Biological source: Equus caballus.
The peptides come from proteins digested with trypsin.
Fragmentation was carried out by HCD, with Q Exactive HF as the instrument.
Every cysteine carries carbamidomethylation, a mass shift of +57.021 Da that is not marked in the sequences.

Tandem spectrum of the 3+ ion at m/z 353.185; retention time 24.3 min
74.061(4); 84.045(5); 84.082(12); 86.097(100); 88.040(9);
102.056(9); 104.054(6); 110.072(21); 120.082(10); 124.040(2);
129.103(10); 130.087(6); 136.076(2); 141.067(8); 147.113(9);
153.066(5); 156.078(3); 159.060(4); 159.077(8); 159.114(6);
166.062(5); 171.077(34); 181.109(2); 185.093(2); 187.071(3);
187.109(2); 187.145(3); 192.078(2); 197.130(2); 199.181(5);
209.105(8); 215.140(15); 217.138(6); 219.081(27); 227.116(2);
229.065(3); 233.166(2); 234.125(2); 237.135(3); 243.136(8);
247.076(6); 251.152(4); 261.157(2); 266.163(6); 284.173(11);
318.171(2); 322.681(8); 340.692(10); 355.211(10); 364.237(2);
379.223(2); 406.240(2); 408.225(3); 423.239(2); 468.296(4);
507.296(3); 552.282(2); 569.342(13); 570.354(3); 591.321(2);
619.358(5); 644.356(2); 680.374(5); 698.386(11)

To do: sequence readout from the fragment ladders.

Neutral precursor mass: 1056.533 Da, from m/z 353.185 at charge 3+.

y ions, from the C-terminus, starting at water plus a proton (19.018):
y1 147.113: +128.095 = K
y2 284.173: +137.060 = H
y3 355.211: +71.038 = A
y4 468.296: +113.085 = L/I
y5 569.342: +101.046 = T
y6 698.386: +129.044 = E
Difference between MH+ and the last y ion: 359.15 = an open gap

The steps fix <gap 359.15>ETLAHK, where a mass stands for residues that they leave open. L is written for L/I.

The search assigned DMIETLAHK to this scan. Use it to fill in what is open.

Gap 359.15 -> DMI (359.151)
The whole peptide comes to 1056.527 Da, against 1056.533 measured.

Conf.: confident
Ion assignments: 147.113: y1 | 74.061: y1^2 | 284.173: y2 | 355.211: y3 | 468.296: y4 | 569.342: y5 | 698.386: y6 | 406.240: y7^2 | 247.076: b2 | 129.103: y1-18 | 130.087: y1-17 | 266.163: y2-18 | 680.374: y6-18 | 340.692: y6-18^2 | 229.065: b2-18 | 88.040: a1 | 219.081: a2 | 181.109: int AH-28 | 187.145: int TL-28 | 197.130: int TL-18 | 209.105: int AH | 215.140: int TL | 243.136: int IE | 423.239: int TLAH | 84.045: E-18 immonium | 84.082: K-17 immonium | 86.097: L/I immonium | 102.056: E immonium | 104.054: M immonium | 110.072: H immonium